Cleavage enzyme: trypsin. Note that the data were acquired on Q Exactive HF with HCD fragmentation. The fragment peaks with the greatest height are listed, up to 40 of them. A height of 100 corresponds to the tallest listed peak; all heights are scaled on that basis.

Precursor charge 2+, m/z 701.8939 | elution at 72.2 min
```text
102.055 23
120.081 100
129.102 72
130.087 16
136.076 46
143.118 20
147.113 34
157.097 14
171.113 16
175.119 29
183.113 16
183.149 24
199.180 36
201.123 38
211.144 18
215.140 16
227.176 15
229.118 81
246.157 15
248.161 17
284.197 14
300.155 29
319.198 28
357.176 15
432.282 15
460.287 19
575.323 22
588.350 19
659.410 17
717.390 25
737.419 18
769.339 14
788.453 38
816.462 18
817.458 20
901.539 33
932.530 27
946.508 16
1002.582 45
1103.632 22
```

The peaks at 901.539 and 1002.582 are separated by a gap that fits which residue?
The two peaks differ by 101.043; this matches threonine (T), residue mass 101.048.

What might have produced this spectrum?
  IDATTLENLIATK (99%)

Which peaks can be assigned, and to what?
229.12 [b2] | 129.10 [y1-H2O] | 1002.58 [y9] | 201.12 [a2] | 788.45 [y7] | 147.11 [y1] | 901.54 [y8] | 300.16 [b3] | 319.20 [y3] | 102.06 [E immonium] | 1103.63 [y10] | 248.16 [y2] | 659.41 [y6] | 130.09 [y1-NH3] | 357.18 [internal LEN] | 432.28 [y4]
Likely interfering peptide: LLPLSLNEQFEVEQTIAR (3+, m/z 700.72): 175.12 [y1] | 227.18 [b2] | 246.16 [y2] | 460.29 [y4] | 588.35 [y5] | 717.39 [y6] | 816.46 [y7]